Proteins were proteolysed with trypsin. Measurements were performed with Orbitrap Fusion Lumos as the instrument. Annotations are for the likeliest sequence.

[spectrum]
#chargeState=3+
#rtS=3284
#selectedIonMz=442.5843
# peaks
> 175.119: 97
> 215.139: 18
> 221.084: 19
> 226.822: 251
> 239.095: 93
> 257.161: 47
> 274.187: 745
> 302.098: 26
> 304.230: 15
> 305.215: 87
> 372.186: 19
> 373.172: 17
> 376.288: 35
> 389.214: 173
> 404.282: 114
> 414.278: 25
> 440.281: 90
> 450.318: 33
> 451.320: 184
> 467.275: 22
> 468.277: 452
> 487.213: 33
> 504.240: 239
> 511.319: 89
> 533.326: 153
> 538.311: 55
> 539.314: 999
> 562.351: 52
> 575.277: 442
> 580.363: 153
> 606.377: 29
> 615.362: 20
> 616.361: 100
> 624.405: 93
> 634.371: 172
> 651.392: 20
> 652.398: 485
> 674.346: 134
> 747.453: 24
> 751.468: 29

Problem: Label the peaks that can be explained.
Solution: 175.12 y1 +R, 274.19 y2 +V, 389.21 y3 +D, 504.24 y4 +N(deam), 575.28 y5 +A, 674.35 y6 +V, 468.28 b1 +(tmtpro)-Y, 539.31 b2 +A, 652.40 b3 +I, 751.47 b4 +V, 257.16 y2-NH3, 372.19 y3-NH3, 487.21 y4-NH3, 440.28 a1, 511.32 a2, 624.41 a3, 302.10 internal AN(deam)D, 305.22 tag ion

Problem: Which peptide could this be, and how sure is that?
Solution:
1. (tmtpro)-YAIVAN(deam)DVR, probability 99%